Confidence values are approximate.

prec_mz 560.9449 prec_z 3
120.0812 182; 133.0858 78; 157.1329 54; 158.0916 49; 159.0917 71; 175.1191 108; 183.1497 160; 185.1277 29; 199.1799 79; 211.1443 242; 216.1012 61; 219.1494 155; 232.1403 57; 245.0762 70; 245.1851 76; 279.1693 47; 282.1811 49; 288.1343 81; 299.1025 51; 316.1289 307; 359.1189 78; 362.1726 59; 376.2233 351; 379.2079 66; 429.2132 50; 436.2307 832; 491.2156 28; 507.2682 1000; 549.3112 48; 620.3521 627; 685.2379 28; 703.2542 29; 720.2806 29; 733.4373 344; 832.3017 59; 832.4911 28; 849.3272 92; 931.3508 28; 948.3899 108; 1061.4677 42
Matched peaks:
- 175.12: y1 +R
- 232.14: y2 +G
- 379.21: y3 +F
- 436.23: y4 +G
- 507.27: y5 +A
- 620.35: y6 +L
- 733.44: y7 +L
- 362.17: b3 +FVD
- 491.22: b4 +E
- 720.28: b6 +ND
- 849.33: b7 +E
- 948.39: b8 +V
- 1061.47: b9 +L
- 158.09: y1-NH3
- 703.25: b6-NH3
- 832.30: b7-NH3
- 219.15: a2
- 157.13: int. LA-CO
- 185.13: int. LA
- 245.08: int. DE
- 359.12: int. DEN
- 120.08: imm F
Interpretation: FVDENDEVLLAGFGR 0.99
PTMs: none
Intensity explained: 69%
Cleavages seen: 11 of 14
Measured neutral mass: 1679.813 Da
Specificity: one end was not made by the enzyme

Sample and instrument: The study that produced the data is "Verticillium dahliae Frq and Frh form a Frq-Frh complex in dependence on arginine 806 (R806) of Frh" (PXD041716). Sample: Verticillium dahliae JR2. Proteins were subjected to digestion with trypsin. Mass spectrometer: Q Exactive HF. The software merged each recognised isotope cluster into one peak at charge 1.